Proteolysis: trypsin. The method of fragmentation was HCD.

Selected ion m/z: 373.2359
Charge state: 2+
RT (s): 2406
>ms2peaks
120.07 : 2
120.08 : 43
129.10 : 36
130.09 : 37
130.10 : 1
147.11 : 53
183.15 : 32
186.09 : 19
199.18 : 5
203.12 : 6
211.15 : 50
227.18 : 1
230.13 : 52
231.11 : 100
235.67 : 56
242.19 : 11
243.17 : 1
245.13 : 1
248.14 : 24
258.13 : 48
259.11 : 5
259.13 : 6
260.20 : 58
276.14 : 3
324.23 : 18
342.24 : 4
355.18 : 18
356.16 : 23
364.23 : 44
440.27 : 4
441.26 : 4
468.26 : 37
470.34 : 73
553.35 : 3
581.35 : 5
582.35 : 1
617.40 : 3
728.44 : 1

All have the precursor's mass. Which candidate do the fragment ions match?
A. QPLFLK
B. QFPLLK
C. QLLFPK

B fits best. The b and y ions that match come to 3 for A, 6 for B and 2 for C.

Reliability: 0.95
Fragment matches:
470.34: y4
260.20: y2
235.67: y4^2+
147.11: y1
211.15: PL internal
258.13: b2-18
364.23: p-18^2+
120.08: immonium F
130.09: y1-17
468.26: b4-18
129.10: y1-18
183.15: PL-28 internal
248.14: a2
356.16: b3-17
324.23: PLL internal
355.18: b3-18
242.19: y2-18
581.35: b5-18
199.18: LL-28 internal
259.11: b2-17
617.40: y5
276.14: b2
227.18: LL internal
243.17: y2-17
245.13: FP internal